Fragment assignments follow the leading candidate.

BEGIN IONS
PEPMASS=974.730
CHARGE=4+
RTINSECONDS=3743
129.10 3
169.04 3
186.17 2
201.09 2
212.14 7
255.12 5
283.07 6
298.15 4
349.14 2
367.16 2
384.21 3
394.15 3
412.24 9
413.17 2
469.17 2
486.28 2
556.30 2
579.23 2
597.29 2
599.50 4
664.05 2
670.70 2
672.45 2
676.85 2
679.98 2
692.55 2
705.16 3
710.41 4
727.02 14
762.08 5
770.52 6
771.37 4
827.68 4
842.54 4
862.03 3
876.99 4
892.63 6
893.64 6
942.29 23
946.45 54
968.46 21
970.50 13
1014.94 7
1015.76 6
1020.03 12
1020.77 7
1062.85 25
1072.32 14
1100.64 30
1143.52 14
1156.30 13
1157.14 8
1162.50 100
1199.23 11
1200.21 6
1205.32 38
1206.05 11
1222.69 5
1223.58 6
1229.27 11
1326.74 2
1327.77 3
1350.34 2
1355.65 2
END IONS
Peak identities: 672.45 -> y5; 842.54 -> y7; 599.50 -> y10++; 1326.74 -> y11; 664.05 -> y11++; 770.52 -> y13++; 893.64 -> y15++; 1072.32 -> y19++; 1020.03 -> y27+++; 1062.85 -> y28+++; 1100.64 -> y29+++; 1205.32 -> y32+++; 212.14 -> b3; 283.07 -> b4; 412.24 -> b5; 469.17 -> b6; 597.29 -> b7; 710.41 -> b8; 676.85 -> b13++; 762.08 -> b15++; 876.99 -> b17++; 129.10 -> y1-H2O; 394.15 -> b5-H2O; 255.12 -> a4; 384.21 -> a5; 1156.30 -> y31-H2O+++ or y31-NH3+++; 413.17 -> b5 iso1
Suggested sequence: GGPAEGQLQENDRVAMVNGVSMDNVEHAFAVQQLRK as its M+1 isotope
Estimated probability: 85%
Could also be: -
Explained intensity: 37% | Neutral mass: 3894.891 Da (M+1 peak)

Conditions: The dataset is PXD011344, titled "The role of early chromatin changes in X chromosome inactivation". Sample species: Mus musculus. Conditions of this sample: strain: TX1072 female embryonic stem cell line or derived clone; material: embryonic stem cell nuclear extract; extract: anti-FLAG immunoprecipitation, on-bead digest. Protease for the digest: trypsin. Fragment spectra were generated by HCD and measured on Orbitrap Fusion. Fragments were measured at unit resolution, so match them within 0.5 m/z.